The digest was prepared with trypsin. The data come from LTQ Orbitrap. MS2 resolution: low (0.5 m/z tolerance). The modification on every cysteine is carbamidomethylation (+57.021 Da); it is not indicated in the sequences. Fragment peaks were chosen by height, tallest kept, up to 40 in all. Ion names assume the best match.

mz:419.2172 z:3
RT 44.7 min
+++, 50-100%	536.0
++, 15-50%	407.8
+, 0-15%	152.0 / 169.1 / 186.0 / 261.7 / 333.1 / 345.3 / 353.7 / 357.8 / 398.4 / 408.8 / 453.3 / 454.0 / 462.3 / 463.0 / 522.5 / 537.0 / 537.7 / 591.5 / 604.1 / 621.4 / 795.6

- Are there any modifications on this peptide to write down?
  No, there is none to report.

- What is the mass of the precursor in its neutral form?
  1254.630 Da. Working: subtract the proton mass 1.00728 from the m/z, then multiply by 3.

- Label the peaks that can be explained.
  169.1 b2-NH3, 186.0 b2, 261.7 y4 2+, 398.4 y6 2+, 462.3 y7 2+, 522.5 y4, 536.0 y8 2+, 621.4 b5, 795.6 y6

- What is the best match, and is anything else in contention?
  {"GQFQCIPLHR": "99%"}

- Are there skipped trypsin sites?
  There are none.